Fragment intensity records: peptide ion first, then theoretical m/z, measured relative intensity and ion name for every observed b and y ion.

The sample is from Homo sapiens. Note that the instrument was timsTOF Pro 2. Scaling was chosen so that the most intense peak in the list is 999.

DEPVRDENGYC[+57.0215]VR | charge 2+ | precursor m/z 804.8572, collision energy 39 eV
1175.496 : 697 <b10>
897.388 : 884 <y7>
768.346 : 895 <y6>
712.326 : 999 <b6>
597.299 : 500 <b5>
597.281 : 520 <y4>

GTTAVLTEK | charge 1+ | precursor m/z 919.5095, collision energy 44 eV
773.404 : 999 <b8>
644.361 : 575 <b7>
589.356 : 54 <y5>
543.314 : 398 <b6>
490.287 : 548 <y4>
430.230 : 440 <b5>
377.203 : 510 <y3>
331.161 : 505 <b4>

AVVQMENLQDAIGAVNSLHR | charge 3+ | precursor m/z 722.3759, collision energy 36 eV
1152.612 : 527 <y11>
1128.535 : 49 <b10>
1037.585 : 369 <y10>
1013.508 : 440 <b9>
998.007 : 711 <y18++>
966.548 : 619 <y9>
948.473 : 342 <y17++>
885.450 : 673 <b8>
884.444 : 928 <y16++>
853.464 : 500 <y8>
818.924 : 684 <y15++>
796.442 : 130 <y7>
772.366 : 255 <b7>
754.402 : 472 <y14++>
725.405 : 461 <y6>
658.323 : 798 <b6>
640.839 : 842 <y12++>
626.337 : 548 <y5>
529.280 : 548 <b5>
519.296 : 999 <y10++>
512.294 : 402 <y4>
427.236 : 635 <y8++>
425.262 : 429 <y3>
398.240 : 353 <b4>
270.181 : 787 <b3>

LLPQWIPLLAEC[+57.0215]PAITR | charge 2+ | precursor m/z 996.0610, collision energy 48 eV
1240.672 : 728 <y11>
1143.619 : 319 <y10>
1074.671 : 276 <b9>
1030.535 : 659 <y9>
917.451 : 462 <y8>
848.503 : 468 <b7>
846.414 : 154 <y7>
751.450 : 723 <b6>
717.371 : 749 <y6>
638.366 : 516 <b5>
557.341 : 584 <y5>
452.287 : 999 <b4>
389.251 : 739 <y3>

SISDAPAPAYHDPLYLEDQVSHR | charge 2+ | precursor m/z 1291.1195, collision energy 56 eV
1471.718 : 735 <y12>
973.463 : 919 <b10>
870.406 : 758 <y7>
626.337 : 551 <y5>
474.219 : 838 <b5>
399.210 : 999 <y3>

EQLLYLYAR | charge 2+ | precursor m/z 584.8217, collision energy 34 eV
1039.594 : 206 <y8>
911.535 : 461 <y7>
798.451 : 999 <y6>
685.367 : 878 <y5>
522.303 : 314 <y4>
409.219 : 278 <y3>
371.193 : 412 <b3>